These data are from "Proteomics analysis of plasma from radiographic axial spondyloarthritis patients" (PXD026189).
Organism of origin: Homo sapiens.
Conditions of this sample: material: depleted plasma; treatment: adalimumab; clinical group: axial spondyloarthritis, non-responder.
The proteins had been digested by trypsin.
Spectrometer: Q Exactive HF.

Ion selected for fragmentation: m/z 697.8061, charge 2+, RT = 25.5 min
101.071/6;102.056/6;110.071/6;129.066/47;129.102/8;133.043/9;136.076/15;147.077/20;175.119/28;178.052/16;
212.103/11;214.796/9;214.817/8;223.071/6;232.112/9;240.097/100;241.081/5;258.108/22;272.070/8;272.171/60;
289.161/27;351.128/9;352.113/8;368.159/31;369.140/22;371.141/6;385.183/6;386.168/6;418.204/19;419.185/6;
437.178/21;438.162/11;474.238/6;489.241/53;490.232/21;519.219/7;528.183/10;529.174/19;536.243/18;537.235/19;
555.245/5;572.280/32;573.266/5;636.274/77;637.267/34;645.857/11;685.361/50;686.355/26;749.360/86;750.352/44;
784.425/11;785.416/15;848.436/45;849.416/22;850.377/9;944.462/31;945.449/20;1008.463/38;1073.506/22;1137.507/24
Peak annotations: [(175.12, "y_1 +R"), (289.16, "y_2 +N"), (418.20, "y_3 +E"), (489.24, "y_4 +A"), (636.27, "y_5 +M(+15.99)"), (749.36, "y_6 +I"), (848.44, "y_7 +V"), (1008.46, "y_8 +C(+57.02)"), (1137.51, "y_9 +Q(+0.98)"), (258.11, "b_2 +EQ"), (572.28, "y_5-CH4SO"), (685.36, "y_6-CH4SO"), (784.43, "y_7-CH4SO"), (944.46, "y_8-CH4SO"), (1073.51, "y_9-CH4SO"), (240.10, "b_2-H2O"), (241.08, "b_2-NH3"), (369.14, "b_3-H2O"), (529.17, "b_4-H2O"), (102.06, "a_1"), (101.07, "Imm-Q"), (133.04, "Imm-C(cam)")]
Best match: EQQ(+0.98)C(+57.02)VIM(+15.99)AENR, 0.90
Chemical formula: C54H91N17O22S2; Calculated mass: 1393.5966 Da; Share of listed intensity explained: 55%; Bond coverage: 9 of 10; Observed mass: 1393.598 Da